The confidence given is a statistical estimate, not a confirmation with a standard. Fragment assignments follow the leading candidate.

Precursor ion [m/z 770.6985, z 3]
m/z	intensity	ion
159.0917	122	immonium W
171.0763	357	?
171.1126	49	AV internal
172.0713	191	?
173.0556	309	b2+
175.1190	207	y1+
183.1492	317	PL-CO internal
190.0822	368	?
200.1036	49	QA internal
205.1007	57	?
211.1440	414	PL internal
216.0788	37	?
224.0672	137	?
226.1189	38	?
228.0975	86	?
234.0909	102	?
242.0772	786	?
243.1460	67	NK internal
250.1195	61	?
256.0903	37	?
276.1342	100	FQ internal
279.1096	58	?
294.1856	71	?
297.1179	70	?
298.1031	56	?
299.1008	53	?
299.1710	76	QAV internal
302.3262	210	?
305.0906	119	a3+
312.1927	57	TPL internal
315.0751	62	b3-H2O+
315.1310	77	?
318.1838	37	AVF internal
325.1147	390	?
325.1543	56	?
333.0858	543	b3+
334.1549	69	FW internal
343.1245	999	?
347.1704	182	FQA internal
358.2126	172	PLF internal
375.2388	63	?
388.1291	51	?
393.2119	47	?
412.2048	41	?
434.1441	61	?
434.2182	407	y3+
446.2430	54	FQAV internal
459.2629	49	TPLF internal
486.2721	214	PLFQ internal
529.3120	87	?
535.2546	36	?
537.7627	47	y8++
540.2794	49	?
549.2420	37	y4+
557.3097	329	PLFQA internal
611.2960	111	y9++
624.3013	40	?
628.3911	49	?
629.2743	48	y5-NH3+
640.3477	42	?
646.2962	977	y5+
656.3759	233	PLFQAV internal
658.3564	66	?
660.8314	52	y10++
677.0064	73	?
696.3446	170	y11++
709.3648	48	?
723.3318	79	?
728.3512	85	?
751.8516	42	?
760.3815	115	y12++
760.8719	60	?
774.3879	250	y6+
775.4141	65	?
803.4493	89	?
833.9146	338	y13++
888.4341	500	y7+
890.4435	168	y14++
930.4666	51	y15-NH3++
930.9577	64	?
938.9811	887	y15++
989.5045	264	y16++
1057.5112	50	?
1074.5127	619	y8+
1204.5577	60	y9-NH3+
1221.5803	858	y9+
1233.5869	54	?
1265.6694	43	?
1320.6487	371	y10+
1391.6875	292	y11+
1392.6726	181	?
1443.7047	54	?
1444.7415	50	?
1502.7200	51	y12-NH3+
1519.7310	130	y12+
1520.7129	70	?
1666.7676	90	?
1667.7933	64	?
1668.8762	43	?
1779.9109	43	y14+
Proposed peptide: DGC(+57.02)TPLFQAVFWNKPDC(+57.02)VR, 0.99
Modified residues: carbamidomethylation on C3 and carbamidomethylation on C17 | Formula: C103H152N28O29S2 | Calculated monoisotopic mass: 2309.0721 Da | Protein: Kinase/ NEK / Serine/threonine protein kinase (QR46_4803, A0A132NME0) | Organism: Giardia duodenalis | Residues the ladder does not order: D1-G2, C17-V18

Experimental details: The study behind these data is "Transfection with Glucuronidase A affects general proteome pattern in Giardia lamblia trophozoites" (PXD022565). Source species: Giardia duodenalis assemblage B. Experimental condition: strain: WBC6; material: trophozoites; genotype: wild type (untransfected); medium: modified TYI-S-33. The digesting enzyme was trypsin. Acquired on Q Exactive HF with HCD.